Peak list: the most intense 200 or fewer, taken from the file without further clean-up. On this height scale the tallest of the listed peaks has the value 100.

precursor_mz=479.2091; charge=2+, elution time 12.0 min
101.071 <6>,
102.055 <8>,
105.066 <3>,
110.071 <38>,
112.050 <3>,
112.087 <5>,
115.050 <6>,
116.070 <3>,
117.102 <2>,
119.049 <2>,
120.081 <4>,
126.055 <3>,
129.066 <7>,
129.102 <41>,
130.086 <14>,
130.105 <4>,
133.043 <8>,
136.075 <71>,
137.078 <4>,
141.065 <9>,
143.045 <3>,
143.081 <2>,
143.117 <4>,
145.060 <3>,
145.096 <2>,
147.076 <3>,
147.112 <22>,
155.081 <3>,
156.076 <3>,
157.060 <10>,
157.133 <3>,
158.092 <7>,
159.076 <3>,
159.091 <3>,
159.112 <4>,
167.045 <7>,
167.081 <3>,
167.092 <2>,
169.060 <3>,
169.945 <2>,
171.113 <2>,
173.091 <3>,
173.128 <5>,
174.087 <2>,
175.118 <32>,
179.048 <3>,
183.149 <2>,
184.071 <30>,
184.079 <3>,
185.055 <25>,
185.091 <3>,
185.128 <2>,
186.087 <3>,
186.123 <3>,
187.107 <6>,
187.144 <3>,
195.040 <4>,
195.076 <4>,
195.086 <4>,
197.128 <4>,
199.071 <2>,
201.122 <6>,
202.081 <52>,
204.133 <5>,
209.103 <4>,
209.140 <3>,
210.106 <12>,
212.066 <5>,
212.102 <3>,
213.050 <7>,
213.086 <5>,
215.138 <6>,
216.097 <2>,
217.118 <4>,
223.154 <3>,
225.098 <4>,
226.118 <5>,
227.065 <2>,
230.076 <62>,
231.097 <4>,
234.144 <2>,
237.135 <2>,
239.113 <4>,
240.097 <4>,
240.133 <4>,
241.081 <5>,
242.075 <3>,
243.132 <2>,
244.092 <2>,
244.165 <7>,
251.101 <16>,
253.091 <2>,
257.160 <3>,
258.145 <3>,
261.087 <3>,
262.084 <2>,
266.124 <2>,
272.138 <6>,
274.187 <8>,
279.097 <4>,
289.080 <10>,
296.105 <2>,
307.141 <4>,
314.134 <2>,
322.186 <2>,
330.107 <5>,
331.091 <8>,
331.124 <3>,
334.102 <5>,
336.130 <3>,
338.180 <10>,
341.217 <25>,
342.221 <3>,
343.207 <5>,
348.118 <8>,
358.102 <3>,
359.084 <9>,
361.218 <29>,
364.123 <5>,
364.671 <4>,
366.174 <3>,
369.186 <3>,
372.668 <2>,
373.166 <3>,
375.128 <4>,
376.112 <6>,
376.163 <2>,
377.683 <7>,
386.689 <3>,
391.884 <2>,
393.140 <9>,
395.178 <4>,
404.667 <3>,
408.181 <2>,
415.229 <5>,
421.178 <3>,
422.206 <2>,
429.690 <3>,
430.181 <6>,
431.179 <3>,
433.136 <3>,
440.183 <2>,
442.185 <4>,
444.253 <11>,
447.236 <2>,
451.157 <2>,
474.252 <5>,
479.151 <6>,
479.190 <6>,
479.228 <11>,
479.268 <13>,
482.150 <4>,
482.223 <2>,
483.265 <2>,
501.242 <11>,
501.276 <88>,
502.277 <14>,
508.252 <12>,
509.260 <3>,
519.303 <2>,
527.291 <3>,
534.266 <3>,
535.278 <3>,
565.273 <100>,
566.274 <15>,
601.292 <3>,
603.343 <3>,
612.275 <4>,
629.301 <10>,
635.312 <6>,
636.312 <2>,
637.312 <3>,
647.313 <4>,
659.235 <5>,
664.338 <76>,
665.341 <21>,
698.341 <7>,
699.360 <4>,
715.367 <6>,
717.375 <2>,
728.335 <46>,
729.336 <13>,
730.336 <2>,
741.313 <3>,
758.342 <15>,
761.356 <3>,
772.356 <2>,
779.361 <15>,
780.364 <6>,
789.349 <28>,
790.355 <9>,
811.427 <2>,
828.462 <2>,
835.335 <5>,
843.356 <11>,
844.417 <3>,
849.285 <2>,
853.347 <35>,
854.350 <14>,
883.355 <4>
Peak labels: 565.27 is y5 | 501.28 is y5-CH4SO | 664.34 is y6-CH4SO | 136.08 is imm Y | 230.08 is b2 | 202.08 is a2 | 728.34 is y6 | 175.12 is y1 | 361.22 is y3 | 665.34 is y6-CH4SO iso1 | 566.27 is y5 iso1 | 779.36 is y7-CH4SO | 502.28 is y5-CH4SO iso1 | 729.34 is y6 iso1 | 508.25 is y4 | 843.36 is y7 | 444.25 is y4-CH4SO | 393.14 is b3 | 274.19 is y2 | 158.09 is y1-NH3 | 213.05 is b2-NH3 | 780.36 is y7-CH4SO iso1 | 376.11 is b3-NH3 | 212.07 is b2-H2O | 343.21 is y3-H2O | 112.09 is imm R-NH3 | 364.67 is y6^2 | 137.08 is imm Y iso1 | 375.13 is b3-H2O | 257.16 is y2-NH3 | 433.14 is b4-NH3 | 509.26 is y4 iso1 | 730.34 is y6 iso2
Proposed peptides: {"NDYGM(ox)SVR": "99%"}
Modified residues: oxidation on M5; Elemental formula: C38H60N12O15S; Theoretical neutral mass: 956.4022 Da; Error: +1.5 ppm; Explained intensity: 44%; Protein match: Cytochrome c oxidase subunit 5A, mitochondrial (LOC116286447, A0A6P8GZ86); Location: 87-94; Peptide ends: one end was not made by the enzyme; Stretches of unproven order: none

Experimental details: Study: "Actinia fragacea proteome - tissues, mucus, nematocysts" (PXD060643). The sample is from Actinia fragacea. The sample: extract: SDT buffer protein extract, trypsin digest. Protease used: trypsin. MS used: Q Exactive HF.